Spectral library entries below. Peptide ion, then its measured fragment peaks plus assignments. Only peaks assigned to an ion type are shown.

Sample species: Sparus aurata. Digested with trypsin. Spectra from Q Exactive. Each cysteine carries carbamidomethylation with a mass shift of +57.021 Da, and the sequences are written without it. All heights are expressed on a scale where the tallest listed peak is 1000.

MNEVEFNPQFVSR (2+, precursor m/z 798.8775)
Masse 120.080 Int. 129 [Imm-F]
Masse 201.122 Int. 150 [int(EV-CO)]
Masse 229.063 Int. 157 [b2-NH3]
Masse 229.117 Int. 159 [int(EV)]
Masse 244.091 Int. 298 [int(NE)]
Masse 246.089 Int. 661 [b2]
Masse 262.149 Int. 183 [y2]
Masse 343.159 Int. 160 [int(NEV)]
Masse 358.104 Int. 162 [b3-NH3]
Masse 361.217 Int. 163 [y3]
Masse 375.131 Int. 724 [b3]
Masse 508.285 Int. 128 [y4]
Masse 733.394 Int. 1000 [y6]
Masse 847.438 Int. 471 [y7]
Masse 994.505 Int. 692 [y8]
Masse 1123.546 Int. 943 [y9]
Masse 1222.614 Int. 366 [y10]
Masse 1351.657 Int. 167 [y11]
Confidence in the match: 99%

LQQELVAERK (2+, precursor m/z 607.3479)
Masse 84.045 Int. 275 [Imm-E-H2O]
Masse 84.081 Int. 517 [Imm-K-NH3]
Masse 86.097 Int. 1000 [Imm-L/I]
Masse 101.071 Int. 375 [Imm-Q]
Masse 102.055 Int. 137 [Imm-E]
Masse 129.102 Int. 549 [y1-H2O]
Masse 130.086 Int. 175 [y1-NH3]
Masse 147.113 Int. 429 [y1]
Masse 225.123 Int. 196 [b2-NH3]
Masse 242.150 Int. 339 [b2]
Masse 503.293 Int. 229 [y4]
Masse 542.296 Int. 258 [y9-NH3²⁺]
Masse 602.362 Int. 228 [y5]
Masse 715.445 Int. 312 [y6]
Masse 844.487 Int. 140 [y7]
Masse 972.543 Int. 275 [y8]
Confidence in the match: 99%